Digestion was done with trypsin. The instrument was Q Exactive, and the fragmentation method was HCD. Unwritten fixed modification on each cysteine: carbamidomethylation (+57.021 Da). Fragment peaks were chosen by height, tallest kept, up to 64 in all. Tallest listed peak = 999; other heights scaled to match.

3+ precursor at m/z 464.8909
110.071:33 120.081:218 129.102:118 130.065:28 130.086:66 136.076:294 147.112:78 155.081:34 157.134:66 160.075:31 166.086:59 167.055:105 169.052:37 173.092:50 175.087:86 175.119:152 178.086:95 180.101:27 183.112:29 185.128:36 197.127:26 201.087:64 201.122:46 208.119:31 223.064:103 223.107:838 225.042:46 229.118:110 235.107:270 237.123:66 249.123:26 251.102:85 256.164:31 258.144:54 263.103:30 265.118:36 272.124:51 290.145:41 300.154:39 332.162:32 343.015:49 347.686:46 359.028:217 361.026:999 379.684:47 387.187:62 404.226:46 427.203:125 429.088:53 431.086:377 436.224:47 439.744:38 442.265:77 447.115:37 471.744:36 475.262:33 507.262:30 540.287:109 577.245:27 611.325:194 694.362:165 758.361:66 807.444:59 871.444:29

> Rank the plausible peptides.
{"SYEAALM[+15.9949]ALHDR": "99%"}

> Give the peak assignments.
110.071 immonium H, 136.076 immonium Y, 175.119 y1, 223.107 a2, 251.102 b2, 256.164 internal AAL, 272.124 internal EAA, 290.145 y2, 332.162 internal ALM[+15.9949], 347.686 y6-CH4SO^2+, 379.684 y6^2+, 404.226 y7-CH4SO^2+, 427.203 y3, 436.224 y7^2+, 439.744 y8-CH4SO^2+, 471.744 y8^2+, 475.262 y9-CH4SO^2+, 507.262 y9^2+, 540.287 y4, 611.325 y5, 694.362 y6-CH4SO, 758.361 y6, 807.444 y7-CH4SO, 871.444 y7

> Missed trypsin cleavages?
Count: 0.

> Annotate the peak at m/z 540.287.
m/z 540.287 = y4; the last 4 residues (LHDR), charge 1+.